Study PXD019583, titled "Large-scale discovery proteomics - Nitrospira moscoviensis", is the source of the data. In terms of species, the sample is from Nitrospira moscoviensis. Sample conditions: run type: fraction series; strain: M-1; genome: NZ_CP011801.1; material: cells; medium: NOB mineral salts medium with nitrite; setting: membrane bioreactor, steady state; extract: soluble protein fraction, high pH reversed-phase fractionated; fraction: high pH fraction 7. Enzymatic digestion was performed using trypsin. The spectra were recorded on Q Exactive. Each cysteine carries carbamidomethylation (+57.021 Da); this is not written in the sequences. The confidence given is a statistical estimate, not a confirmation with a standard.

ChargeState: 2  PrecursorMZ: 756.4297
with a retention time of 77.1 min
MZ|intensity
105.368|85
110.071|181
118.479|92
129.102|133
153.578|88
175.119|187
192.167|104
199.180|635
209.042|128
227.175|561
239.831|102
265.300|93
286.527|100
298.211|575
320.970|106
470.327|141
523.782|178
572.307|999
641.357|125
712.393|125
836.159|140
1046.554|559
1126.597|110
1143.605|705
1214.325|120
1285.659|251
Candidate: LIAAPPSLFEQVAR
P(correct): 90%
Mods: none; Precursor mass error: -3.9 ppm; Explained intensity: 68%; Bonds covered: 5 of 13; From protein: HPr kinase (NITMOv2_2455, A0A0K2GD44); Protein's organism: Nitrospira moscoviensis; Neutral mass: 1510.845 Da; Order not shown by the fragments: P6-A13
Fragment assignments: 175.12 -> y1, 199.18 -> a2, 227.18 -> b2, 298.21 -> b3, 523.78 -> y9++, 572.31 -> y10++, 1046.55 -> y9, 1126.60 -> y10-NH3, 1143.61 -> y10